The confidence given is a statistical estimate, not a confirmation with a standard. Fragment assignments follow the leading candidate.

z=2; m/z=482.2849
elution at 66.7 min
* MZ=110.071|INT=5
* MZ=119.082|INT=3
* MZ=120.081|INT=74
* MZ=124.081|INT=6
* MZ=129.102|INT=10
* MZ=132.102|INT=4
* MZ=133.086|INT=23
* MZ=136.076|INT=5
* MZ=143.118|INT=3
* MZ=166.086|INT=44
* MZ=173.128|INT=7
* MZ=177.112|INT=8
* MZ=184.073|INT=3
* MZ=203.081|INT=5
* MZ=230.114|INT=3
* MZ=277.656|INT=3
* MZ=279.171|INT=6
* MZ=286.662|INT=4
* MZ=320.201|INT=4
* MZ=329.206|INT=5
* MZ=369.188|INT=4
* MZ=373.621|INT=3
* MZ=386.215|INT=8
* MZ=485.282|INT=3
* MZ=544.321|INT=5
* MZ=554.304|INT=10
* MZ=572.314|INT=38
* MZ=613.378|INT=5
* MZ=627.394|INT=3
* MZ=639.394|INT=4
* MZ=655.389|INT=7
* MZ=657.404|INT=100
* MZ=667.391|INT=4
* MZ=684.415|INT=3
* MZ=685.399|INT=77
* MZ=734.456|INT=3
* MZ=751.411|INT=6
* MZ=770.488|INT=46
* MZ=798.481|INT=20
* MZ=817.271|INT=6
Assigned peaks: 166.086 is y1 +F, 279.171 is y2 +L, 734.456 is y6, 230.114 is b2 +TQ, 386.215 is b3 +R, 485.282 is b4 +V, 572.314 is b5 +S, 286.662 is b5^2, 685.399 is b6 +L, 798.481 is b7 +L, 369.188 is b3-17, 554.304 is b5-18, 277.656 is b5-18^2, 667.391 is b6-18, 544.321 is a5, 657.404 is a6, 770.488 is a7, 120.081 is immonium F
Match: TQRVSLLF
Reliability: 99%
Other possibilities: none found
Molecular formula: C44H74N12O12
Error: +0.3 ppm
Share of listed intensity explained: 78%
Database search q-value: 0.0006

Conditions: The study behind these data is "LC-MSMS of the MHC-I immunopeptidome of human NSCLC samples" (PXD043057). The sample was prepared from Homo sapiens. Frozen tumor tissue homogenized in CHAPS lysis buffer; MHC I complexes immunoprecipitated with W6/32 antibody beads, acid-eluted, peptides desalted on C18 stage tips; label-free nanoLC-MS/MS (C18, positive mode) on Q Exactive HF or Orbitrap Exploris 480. Recorded for this sample: material: lung tumor tissue; clinical group: non-small cell lung carcinoma; extract: MHC class I immunoprecipitation (W6/32), eluted peptides. Keep in mind that nobody digested this sample with a protease before measuring it.